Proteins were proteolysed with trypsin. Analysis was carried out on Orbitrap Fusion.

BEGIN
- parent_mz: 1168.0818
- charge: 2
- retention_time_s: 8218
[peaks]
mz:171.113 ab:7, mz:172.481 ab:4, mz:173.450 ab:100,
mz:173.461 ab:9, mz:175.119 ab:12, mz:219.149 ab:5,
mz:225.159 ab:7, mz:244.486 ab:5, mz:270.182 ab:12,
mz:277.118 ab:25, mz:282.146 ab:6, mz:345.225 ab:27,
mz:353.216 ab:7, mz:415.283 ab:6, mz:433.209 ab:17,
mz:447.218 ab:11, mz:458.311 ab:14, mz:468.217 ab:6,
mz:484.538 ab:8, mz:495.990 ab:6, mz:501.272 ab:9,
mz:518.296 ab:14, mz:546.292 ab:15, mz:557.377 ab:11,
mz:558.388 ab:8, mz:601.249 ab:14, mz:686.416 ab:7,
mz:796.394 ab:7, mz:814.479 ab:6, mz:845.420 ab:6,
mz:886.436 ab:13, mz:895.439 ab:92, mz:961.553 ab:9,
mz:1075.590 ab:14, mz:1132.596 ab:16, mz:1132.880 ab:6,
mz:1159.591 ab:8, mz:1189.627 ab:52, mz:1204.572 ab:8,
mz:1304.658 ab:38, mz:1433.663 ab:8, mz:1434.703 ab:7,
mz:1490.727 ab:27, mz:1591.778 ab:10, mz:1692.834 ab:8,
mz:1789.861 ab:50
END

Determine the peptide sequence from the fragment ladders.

Given a precursor m/z of 1168.0818 and a charge of 2+, the neutral mass equals 2334.149 Da.

Stepping through the y ions from the C-terminus, beginning from water plus a proton (19.018):
y1 175.119: +156.101 = R
y3 345.225: +170.106 = perhaps A + V, or G + L/I (order unknown)
y4 458.311: +113.086 = L/I
y5 557.377: +99.066 = V
y6 686.416: +129.039 = E
y7 814.479: +128.063 = Q
y8 961.553: +147.074 = F
y ion 1075.590: +114.037 = maybe N, or G + G
y ion 1132.596: +57.006 = G
y ion 1189.627: +57.031 = G
y ion 1304.658: +115.031 = maybe D
y ion 1490.727: +186.069 = perhaps W, or A + D, or E + G (order unknown)
y ion 1591.778: +101.051 = T
y ion 1692.834: +101.056 = T
Interval from the last y ion to the full peptide (MH+): 642.32 = a gap of unknown composition

b series, reading in from the N-terminus, initial value a proton (1.007):
b2 171.113: +170.106 = perhaps A + V, or G + L/I (order unknown)
b3 270.182: +99.069 = V
b5 546.292: +276.110 = perhaps E + F (order unknown)

Given the precursor mass, the b ion at 546.292 and the y ion at 1692.834 break bonds that are 97.04 apart: P

These steps get as far as (170.106 Da)V(276.110 Da)PTT(186.069 Da)(115.031 Da)GG(114.037 Da)FQEVL(170.106 Da)R, leaving the gaps open. L is written for L/I.

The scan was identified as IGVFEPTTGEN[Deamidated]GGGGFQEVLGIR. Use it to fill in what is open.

The gap of 170.106 is IG, calculated 170.106.
The gap of 276.110 is FE, calculated 276.111.
The gap of 186.069 is GE, calculated 186.064.
The gap of 115.031 is N[Deamidated], calculated 115.027.
The gap of 114.037 is GG, calculated 114.043.
The gap of 170.106 is GI, calculated 170.106.
Whole peptide: calculated 2334.149 Da, measured 2334.149.

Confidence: 99%
Matched peaks:
mz,ion
895.439,y18^2
1189.627,y12
1789.861,y18
1304.658,y13
345.225,y3
1490.727,y15
277.118,internal FE
433.209,internal GVFE
1132.596,y11
546.292,b5
1075.590,y10
518.296,a5
601.249,internal PTTGEN[Deamidated]
458.311,y4
886.436,y18-18^2
175.119,y1
270.182,b3
557.377,y5
1591.778,y16
961.553,y8
1692.834,y17
686.416,y6
796.394,y16^2
171.113,b2
814.479,y7